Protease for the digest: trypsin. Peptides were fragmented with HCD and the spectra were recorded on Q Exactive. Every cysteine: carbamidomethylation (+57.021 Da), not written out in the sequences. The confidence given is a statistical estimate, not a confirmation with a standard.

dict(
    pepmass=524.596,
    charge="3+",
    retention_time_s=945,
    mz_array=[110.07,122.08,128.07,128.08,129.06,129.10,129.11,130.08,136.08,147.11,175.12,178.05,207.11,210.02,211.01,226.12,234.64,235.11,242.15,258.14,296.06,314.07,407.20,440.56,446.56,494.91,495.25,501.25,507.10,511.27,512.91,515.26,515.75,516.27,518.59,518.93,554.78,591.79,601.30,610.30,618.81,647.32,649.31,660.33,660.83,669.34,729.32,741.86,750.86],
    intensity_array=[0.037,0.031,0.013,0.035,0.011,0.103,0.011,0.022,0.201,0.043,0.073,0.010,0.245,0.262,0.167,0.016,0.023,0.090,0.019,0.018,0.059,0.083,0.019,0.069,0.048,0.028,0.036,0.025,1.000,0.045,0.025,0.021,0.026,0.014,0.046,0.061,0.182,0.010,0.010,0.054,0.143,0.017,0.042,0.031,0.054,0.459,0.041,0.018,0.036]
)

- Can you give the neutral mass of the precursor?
  1570.766 Da = 3 × (m/z − 1.00728).

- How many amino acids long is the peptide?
  13 residues in total.

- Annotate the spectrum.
  y1 +R = 175.12, y3++ +HR = 234.64, y8++ = 511.27, y9++ +S = 554.78, y10++ +Q = 618.81, y11++ +T = 669.34, y11+++ = 446.56, b2 +AY = 235.11, y10-NH3++ = 610.30, y11-H2O++ = 660.33, y11-NH3++ = 660.83, y12-H2O++ = 741.86, a2 = 207.11, p-H2O+++ = 518.59, imm H = 110.07, imm Y = 136.08, p-H2O+++ 13C = 518.93

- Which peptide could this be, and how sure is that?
  AYTQSSHLSEHRR, 99%